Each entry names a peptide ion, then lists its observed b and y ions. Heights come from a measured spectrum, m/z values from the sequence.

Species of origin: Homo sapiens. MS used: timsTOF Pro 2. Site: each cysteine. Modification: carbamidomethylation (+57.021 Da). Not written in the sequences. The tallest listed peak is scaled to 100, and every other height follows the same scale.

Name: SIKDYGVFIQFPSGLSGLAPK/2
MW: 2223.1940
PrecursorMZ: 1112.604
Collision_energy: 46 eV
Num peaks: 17
315.203 40 y3
428.287 16 y4
444.245 18 b4
485.308 42 y5
664.330 61 b6
763.398 39 b7
829.478 74 y9
910.467 16 b8
926.531 34 y10
1023.551 100 b9
1073.599 56 y11
1151.609 79 b10
1201.658 82 y12
1314.742 39 y13
1461.810 39 y14
1560.878 63 y15
1652.868 34 b15

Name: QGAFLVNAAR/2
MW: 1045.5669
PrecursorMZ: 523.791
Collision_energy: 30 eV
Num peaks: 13
246.156 26 y2
257.124 10 b3
317.193 32 y3
431.236 60 y4
517.277 26 b5
530.305 100 y5
616.345 25 b6
643.389 15 y6
730.388 16 b7
790.457 44 y7
861.494 35 y8
872.462 10 b9
918.516 29 y9

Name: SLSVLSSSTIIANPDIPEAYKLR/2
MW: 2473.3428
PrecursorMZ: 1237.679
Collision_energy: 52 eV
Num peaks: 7
650.398 58 y5
989.578 81 y8
1088.620 88 b11
1159.657 26 b12
1201.658 56 y10
1273.700 56 b13
1386.738 100 y12

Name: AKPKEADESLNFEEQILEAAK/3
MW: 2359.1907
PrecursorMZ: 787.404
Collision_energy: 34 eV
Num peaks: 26
289.187 84 y3
386.732 51 y7 2+
418.230 74 y4
451.253 41 y8 2+
478.738 36 b9 2+
531.314 100 y5
535.280 67 b10 2+
592.301 50 b11 2+
644.398 13 y6
646.330 37 y11 2+
665.836 53 b12 2+
730.357 80 b13 2+
772.456 58 y7
794.878 61 b14 2+
869.436 34 b8
901.499 32 y8
915.449 30 b16 2+
971.991 42 b17 2+
1030.542 83 y9
1069.552 36 b10
1072.031 13 b19 2+
1081.037 86 y19 2+
1177.610 28 y10
1183.595 64 b11
1291.653 58 y11
1491.769 17 y13